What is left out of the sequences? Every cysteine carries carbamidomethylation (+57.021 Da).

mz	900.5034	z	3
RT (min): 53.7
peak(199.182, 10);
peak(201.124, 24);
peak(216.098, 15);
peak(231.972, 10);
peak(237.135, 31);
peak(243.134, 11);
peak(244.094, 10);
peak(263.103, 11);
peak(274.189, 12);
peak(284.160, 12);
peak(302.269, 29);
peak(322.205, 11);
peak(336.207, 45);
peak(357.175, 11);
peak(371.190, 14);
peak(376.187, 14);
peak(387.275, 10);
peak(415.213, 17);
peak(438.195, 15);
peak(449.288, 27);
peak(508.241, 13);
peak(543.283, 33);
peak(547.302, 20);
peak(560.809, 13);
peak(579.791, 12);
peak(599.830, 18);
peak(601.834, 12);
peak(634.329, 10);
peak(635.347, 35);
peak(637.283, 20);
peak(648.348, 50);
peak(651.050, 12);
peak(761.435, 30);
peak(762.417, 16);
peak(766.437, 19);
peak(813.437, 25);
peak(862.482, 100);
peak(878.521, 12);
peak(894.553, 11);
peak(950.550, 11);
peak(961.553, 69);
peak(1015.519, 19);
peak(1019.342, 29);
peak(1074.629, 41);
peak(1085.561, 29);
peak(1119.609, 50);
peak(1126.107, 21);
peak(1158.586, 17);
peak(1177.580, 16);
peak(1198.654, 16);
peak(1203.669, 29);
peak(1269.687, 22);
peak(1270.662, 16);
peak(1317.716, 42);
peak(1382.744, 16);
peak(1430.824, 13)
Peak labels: 274.189 (y2 +VR), 387.275 (y3 +L), 547.302 (y4 +C), 648.348 (y5 +T), 761.435 (y6 +L), 862.482 (y7 +T), 961.553 (y8 +V), 1074.629 (y9 +L), 1203.669 (y10 +E), 1317.716 (y11 +N), 1430.824 (y12 +L), 1126.107 (y20^2), 237.135 (b2 +VH), 336.207 (b3 +V), 449.288 (b4 +L), 322.205 (b6^2 +PP), 1085.561 (b10), 543.283 (b10^2), 1198.654 (b11 +L), 599.830 (b11^2), 1269.687 (b12 +A), 635.347 (b12^2), 1382.744 (b13 +L), 813.437 (b15^2 +NE), 201.124 (int VT), 216.098 (int NE-CO), 243.134 (int EL), 244.094 (int NE), 357.175 (int LNE), 508.241 (int PPPSE), 637.283 (int PPPSEE)
ID: VHVLPPPSEELALNELVTLTCLVR (very strong)
PTMs: only the fixed ones
Elemental formula: C121H203N31O36S
Error: +5.8 ppm
Share of listed intensity explained: 68%
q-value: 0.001

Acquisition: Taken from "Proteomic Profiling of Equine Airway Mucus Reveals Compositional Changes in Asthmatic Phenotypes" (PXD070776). Species sampled: Equus caballus. The sample: material: airway mucus from bronchoalveolar lavage fluid; extract: Alcian Blue precipitated mucus pellet, FASP tryptic digest. enzyme=trypsin. How were the spectra acquired? On Q Exactive HF, using HCD.